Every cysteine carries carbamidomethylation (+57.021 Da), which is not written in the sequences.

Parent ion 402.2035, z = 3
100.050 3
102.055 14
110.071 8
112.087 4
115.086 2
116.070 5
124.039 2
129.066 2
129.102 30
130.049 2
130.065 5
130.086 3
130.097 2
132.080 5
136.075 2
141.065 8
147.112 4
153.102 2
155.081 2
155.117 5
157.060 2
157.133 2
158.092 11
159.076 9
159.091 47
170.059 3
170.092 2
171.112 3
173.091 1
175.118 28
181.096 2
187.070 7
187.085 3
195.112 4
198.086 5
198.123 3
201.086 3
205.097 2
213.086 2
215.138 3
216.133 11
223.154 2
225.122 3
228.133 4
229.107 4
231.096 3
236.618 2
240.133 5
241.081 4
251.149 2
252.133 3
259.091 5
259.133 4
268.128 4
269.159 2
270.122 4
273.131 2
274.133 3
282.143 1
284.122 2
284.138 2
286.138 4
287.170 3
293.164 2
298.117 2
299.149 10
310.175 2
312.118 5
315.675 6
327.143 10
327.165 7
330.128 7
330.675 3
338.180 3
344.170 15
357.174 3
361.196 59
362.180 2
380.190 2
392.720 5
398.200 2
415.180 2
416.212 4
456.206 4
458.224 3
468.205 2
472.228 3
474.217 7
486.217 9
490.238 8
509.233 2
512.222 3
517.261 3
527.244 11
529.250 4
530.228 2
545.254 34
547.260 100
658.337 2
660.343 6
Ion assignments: y1 (175.118), y2 (361.196), y3 (490.238), y4 (547.260), y4(2+) (274.133), y5 (660.343), y5(2+) (330.675), b2 (216.133), b3(2+) (173.091), b4 (474.217), b5 (545.254), b5(2+) (273.131), b6 (658.337), y1-NH3 (158.092), y2-NH3 (344.170), y3-H2O (472.228), y3-H2O(2+) (236.618), y4-H2O (529.250), y4-NH3 (530.228), b2-H2O (198.123), b3-H2O (327.165), b4-H2O (456.206), b5-H2O (527.244), a5 (517.261), GE-CO internal (159.076), IG internal (171.112), GE internal (187.070), EA internal (201.086), EE-CO internal (231.096), EE-H2O internal (241.081), EE internal (259.091), EEA-H2O internal (312.118), EEA internal (330.128), KEEA internal (458.224), E immonium (102.055), R-NH3 immonium (112.087), W immonium (159.091)
Sequence: SKEEAIGEWR
Conf.: very strong
Could also be: -
Modified residues: none; Formula: C52H81N15O18; Error: +0.2 ppm; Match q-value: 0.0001; Stretches of unproven order: S1-K2

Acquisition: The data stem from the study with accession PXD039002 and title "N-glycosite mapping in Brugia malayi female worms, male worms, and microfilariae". The sample under study is from Brugia malayi. Experimental condition: material: whole worms; time: adult male; treatment: PNGase F deglycosylation in 18O water; extract: total tryptic peptides (no enrichment). Protease for the digest: trypsin. Data were collected on Q Exactive.